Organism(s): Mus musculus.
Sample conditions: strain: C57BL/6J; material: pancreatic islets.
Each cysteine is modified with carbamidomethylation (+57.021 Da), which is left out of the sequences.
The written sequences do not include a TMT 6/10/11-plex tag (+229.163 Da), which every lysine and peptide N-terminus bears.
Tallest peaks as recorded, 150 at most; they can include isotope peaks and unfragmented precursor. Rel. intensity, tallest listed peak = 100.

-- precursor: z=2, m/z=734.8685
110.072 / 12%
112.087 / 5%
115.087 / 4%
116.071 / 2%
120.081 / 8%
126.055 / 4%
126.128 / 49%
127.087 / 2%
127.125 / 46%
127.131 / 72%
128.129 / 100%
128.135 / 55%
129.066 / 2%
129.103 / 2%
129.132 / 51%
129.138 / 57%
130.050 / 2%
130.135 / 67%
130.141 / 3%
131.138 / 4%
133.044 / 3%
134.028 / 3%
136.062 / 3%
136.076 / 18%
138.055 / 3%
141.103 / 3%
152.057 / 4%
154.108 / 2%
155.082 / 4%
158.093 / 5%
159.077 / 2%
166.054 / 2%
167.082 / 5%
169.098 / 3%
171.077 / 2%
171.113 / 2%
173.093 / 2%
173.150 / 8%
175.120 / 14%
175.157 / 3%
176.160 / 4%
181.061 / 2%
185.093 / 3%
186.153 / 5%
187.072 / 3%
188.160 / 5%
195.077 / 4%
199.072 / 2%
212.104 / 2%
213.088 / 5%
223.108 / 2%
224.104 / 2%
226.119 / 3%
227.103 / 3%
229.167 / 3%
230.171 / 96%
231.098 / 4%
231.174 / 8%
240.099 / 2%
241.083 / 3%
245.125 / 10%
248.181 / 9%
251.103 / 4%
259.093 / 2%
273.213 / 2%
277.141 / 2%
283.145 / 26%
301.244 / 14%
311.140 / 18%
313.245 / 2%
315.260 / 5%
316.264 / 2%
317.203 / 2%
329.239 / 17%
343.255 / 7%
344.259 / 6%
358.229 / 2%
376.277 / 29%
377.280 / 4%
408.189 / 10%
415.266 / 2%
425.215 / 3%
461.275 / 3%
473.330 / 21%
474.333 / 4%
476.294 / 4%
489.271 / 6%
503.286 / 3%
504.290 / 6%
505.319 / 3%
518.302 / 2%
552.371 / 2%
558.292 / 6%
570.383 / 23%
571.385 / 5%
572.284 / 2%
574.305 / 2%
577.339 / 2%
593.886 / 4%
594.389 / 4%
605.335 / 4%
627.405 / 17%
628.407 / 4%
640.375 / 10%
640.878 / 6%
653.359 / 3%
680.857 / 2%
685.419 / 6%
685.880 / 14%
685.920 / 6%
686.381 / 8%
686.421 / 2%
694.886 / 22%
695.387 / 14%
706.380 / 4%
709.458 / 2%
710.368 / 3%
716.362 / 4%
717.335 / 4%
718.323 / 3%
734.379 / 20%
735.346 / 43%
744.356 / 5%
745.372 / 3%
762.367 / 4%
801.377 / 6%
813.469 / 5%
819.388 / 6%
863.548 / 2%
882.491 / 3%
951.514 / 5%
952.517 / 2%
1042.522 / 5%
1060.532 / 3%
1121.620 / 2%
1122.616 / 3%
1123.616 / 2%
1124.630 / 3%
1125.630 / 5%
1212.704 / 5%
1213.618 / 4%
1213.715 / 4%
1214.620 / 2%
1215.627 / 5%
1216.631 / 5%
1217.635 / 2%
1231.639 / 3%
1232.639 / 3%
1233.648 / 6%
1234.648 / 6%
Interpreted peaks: y1 = 376.28; y2 = 473.33; y3 = 570.38; y4 = 627.41; y6 = 813.47; b1 = 329.24; b2 = 489.27; y3-H2O = 552.37; y7-H3PO4 = 882.49; y8-H3PO4 = 1042.52; b3-H3PO4 = 558.29; b5-H3PO4 = 744.36; b6-H3PO4 = 801.38; a1 = 301.24; a2 = 461.28; precursor-H3PO4++ = 685.88; imm(C(cam)) = 133.04; intact tag = 230.17; tag reporter = 126.13; tag reporter = 127.13; tag reporter = 127.13; tag reporter = 128.13; tag reporter = 128.14; tag reporter = 129.13; tag reporter = 129.14; tag reporter = 130.14; tag reporter = 130.14; tag reporter = 131.14; intact tag isotope = 231.17; y1 isotope = 377.28; y2 isotope = 474.33; y3 isotope = 571.39; y4 isotope = 628.41; precursor-H3PO4++ isotope = 686.38
Proposed peptides: {"VCS[Phospho]GEGPPK": "99%"}
Elemental formula: C54[13C]8H104N13[15N]2O21PS | Theoretical neutral mass: 1467.7199 Da | Precursor error: +1.8 ppm | Cleavages seen: 7 of 8 | Measured neutral mass: 1467.722 Da | Order taken from the database: G4-E5